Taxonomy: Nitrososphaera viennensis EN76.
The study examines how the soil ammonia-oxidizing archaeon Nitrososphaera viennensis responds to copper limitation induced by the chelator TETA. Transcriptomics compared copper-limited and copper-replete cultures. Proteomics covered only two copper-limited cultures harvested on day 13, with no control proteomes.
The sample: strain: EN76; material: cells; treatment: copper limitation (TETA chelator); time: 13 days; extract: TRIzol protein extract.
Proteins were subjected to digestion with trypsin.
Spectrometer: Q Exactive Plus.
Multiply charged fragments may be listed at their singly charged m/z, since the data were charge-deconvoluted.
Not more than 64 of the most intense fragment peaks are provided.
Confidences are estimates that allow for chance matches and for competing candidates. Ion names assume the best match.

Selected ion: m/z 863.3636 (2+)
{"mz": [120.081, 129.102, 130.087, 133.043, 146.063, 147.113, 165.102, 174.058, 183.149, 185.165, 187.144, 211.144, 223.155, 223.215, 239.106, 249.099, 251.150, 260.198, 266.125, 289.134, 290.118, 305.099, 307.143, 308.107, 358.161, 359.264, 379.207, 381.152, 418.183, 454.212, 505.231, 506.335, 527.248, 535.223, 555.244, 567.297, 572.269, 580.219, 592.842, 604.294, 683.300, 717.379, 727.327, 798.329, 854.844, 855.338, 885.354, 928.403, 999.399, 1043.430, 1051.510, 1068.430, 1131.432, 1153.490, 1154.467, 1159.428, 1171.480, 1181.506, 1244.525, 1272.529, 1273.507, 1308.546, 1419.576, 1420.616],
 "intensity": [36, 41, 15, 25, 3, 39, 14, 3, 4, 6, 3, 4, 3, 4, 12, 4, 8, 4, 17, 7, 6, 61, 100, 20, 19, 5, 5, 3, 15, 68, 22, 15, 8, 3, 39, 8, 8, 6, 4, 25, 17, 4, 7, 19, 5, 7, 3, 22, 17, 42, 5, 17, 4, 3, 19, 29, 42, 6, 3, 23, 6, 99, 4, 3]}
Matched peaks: y1 147.113; y2 307.143; y3 454.212; y4 567.297; y5 727.327; y7 928.403; y8 1043.430; y9 1171.480; y10 1308.546; b1 174.058; b2 305.099; b3 418.183; b4 555.244; b5 683.300; b6 798.329; b7 885.354; b8 999.399; b9 1159.428; b9^2 580.219; b10 1272.529; b11 1419.576; y1-H2O 129.102; y1-NH3 130.087; y2-H2O 289.134; y2-NH3 290.118; y9-NH3 1154.467; a1 146.063; a4 527.248; a9 1131.432; a10 1244.525; precursor-NH3^2 854.844; int(LH-CO) 223.155; int(LH) 251.150; int(HQ) 266.125; int(FC(+57.02)) 308.107; int(LHQ) 379.207; int(HQD) 381.152; F immonium 120.081; C(cam) immonium 133.043; precursor-NH3^2+i 855.338
Possible peptides:
#1 (+42.01)-MMLHQDSNC(+57.02)IFC(+57.02)K (99%)
Molecular formula: C71H112N20O22S4
Theoretical neutral mass: 1724.7143 Da
Matched intensity: 82%
Bonds covered: 12 of 12
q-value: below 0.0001
Protein match: Putiative histidine triad (HIT) protein (NVIE_012540, A0A060HQP8)
Location: 1-13
Measured neutral mass: 1724.713 Da
Order not fixed by the main ion series: none